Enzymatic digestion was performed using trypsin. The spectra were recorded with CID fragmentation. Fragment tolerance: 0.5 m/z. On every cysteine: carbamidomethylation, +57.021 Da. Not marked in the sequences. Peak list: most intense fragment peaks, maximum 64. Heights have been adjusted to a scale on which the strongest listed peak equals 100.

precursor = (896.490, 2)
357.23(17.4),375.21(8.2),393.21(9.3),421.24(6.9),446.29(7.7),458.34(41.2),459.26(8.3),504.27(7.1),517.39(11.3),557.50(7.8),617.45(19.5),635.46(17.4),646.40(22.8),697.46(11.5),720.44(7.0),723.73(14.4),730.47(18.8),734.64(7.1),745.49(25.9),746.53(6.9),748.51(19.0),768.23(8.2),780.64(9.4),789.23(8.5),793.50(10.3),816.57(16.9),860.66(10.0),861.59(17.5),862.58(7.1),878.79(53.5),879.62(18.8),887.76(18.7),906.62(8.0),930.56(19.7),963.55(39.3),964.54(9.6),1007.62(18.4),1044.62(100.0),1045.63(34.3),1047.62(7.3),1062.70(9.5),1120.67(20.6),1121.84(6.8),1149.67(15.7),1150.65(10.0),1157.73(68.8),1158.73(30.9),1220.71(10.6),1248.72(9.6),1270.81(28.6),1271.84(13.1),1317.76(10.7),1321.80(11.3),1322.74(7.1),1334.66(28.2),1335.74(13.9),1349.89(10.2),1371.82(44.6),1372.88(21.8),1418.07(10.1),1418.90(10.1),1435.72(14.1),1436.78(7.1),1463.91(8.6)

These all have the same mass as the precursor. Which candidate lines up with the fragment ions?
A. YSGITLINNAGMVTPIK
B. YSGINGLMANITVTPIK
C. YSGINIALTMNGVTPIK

Answer: A

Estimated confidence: firm, 99%
Fragment matches: 1044.62 = y10; 1157.73 = y11; 1371.82 = y13; 458.34 = y4; 1045.63 = y10 13C; 1158.73 = y11 13C; 1270.81 = y12; 1334.66 = b13; 745.49 = y7; 1372.88 = y13 13C; 930.56 = y9; 617.45 = b6-H2O; 748.51 = b7; 730.47 = b7-H2O; 887.76 = p-H2O²⁺; 357.23 = y3; 635.46 = b6; 816.57 = y8; 1435.72 = b14; 1335.74 = b13 13C; 1271.84 = y12 13C; 1317.76 = b13-NH3; 393.21 = a4; 459.26 = y4 13C; 557.50 = y5; 1047.62 = b10; 504.27 = b5-H2O; 862.58 = b8; 1436.78 = b14 13C; 720.44 = a7; 746.53 = y7 13C; 421.24 = b4